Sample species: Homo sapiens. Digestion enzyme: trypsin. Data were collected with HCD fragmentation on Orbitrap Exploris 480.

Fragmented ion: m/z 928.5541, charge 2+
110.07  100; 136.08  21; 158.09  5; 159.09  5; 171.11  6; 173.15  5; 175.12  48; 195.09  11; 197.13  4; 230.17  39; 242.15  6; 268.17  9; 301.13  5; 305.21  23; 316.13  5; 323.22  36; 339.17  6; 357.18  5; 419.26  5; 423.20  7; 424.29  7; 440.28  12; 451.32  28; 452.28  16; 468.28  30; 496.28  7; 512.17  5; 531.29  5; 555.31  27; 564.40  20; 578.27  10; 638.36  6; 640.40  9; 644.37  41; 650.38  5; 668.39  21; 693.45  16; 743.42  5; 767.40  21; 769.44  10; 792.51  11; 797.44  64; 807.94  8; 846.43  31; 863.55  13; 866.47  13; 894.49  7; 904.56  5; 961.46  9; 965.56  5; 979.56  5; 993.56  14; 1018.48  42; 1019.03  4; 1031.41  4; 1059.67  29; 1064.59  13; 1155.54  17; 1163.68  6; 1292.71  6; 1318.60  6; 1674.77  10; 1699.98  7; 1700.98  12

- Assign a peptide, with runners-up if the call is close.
  [TMTpro]-YSLEPVAVELK[TMTpro]
Confidence: firm
Alternative assignments: none found

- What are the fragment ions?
  136.08 immonium Y, 268.17 int PVA, 305.21 tag ion, 440.28 a1, 451.32 y1, 468.28 b1, 496.28 int PVAVE, 555.31 b2, 564.40 y2, 640.40 a3, 650.38 b3-H2O, 668.39 b3, 693.45 y3, 769.44 a4, 792.51 y4, 797.44 b4, 863.55 y5, 894.49 b5, 965.56 a6, 993.56 b6, 1059.67 y7, 1064.59 b7, 1292.71 b9

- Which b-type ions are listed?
  b1, b2, b3, b4, b5, b6, b7 and b9.